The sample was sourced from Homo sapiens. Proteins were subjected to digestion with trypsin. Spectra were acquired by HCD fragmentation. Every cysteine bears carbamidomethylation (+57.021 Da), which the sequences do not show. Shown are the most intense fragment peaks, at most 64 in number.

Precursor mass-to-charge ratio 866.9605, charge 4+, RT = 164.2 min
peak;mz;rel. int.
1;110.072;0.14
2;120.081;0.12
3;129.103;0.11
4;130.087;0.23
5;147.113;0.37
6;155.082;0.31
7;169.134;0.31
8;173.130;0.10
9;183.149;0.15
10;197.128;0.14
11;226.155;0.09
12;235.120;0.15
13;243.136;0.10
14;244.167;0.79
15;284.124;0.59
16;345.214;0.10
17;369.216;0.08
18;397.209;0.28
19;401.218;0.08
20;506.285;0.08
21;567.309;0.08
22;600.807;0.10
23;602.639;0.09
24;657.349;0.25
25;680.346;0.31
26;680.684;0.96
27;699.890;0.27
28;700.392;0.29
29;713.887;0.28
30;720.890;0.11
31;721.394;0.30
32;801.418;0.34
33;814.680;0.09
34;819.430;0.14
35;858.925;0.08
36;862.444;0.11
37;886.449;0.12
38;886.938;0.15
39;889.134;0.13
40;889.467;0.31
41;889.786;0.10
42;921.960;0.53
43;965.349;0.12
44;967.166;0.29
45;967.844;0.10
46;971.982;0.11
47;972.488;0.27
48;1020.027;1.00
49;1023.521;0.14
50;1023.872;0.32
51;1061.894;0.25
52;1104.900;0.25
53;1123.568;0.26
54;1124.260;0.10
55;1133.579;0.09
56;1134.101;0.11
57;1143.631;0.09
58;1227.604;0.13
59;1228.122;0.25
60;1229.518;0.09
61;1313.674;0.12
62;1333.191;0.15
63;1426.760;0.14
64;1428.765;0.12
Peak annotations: 110.072 imm. H | 129.103 y1-H2O | 130.087 y1-NH3 | 147.113 y1 | 155.082 b2 | 169.134 internal-PV-CO | 197.128 internal-PV | 226.155 y2-H2O | 235.120 internal-PH | 243.136 internal-EL | 244.167 y2 | 284.124 b3 | 345.214 y3 | 397.209 b4 | 401.218 b8 2+ | 506.285 b10 2+ | 567.309 b6 | 657.349 b14 2+ | 680.346 y20 3+ | 713.887 b15 2+ | 720.890 y14 2+ | 801.418 b8 | 862.444 precursor-H2O 4+ | 886.449 y17 2+ | 921.960 y18 2+ | 972.488 y9 | 1020.027 y20 2+ | 1023.521 y31 3+ | 1133.579 b24 2+ | 1227.604 y25 2+ | 1313.674 b14 | 1426.760 b15
Candidate sequences:
1. PGELGLPHPLSTGGLPVASEDGALRAPESQSVTPK | 90%
Modifications: none; Molecular formula: C151H246N42O51; Monoisotopic mass: 3463.7947 Da; Error: +5.2 ppm; Matched intensity: 56%; Backbone bonds with an ion: 16 of 34; Taxon: Homo sapiens